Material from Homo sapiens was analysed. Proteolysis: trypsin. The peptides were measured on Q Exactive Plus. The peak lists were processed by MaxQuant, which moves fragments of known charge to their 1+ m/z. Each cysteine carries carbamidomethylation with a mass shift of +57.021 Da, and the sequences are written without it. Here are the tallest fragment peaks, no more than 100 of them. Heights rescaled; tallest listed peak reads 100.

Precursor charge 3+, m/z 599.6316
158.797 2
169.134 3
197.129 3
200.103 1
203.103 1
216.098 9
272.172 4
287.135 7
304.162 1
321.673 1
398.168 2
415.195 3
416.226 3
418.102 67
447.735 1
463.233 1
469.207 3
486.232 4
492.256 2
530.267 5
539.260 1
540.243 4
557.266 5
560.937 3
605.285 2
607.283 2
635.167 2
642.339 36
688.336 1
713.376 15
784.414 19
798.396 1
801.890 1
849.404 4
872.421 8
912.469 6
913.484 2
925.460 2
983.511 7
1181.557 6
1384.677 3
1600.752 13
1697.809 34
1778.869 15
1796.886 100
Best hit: VPSEGPKETPSSANGPSR
Conf.: 90%
Alternative assignments: none close
Modifications: none
Calculated monoisotopic mass: 1795.8701 Da
Explained intensity: 19%
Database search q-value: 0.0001
From protein: BAG family molecular chaperone regulator 3 (BAG3, O95817)
Peak labels: a2 at 169.134, b2 at 197.129, y4-NH3++ at 200.103, y4 at 416.226, b9++ at 463.233, y5 at 530.267, y7 at 688.336, y17++ at 849.404, y9 at 872.421, b9 at 925.460, y14 at 1384.677, y16 at 1600.752, y17 at 1697.809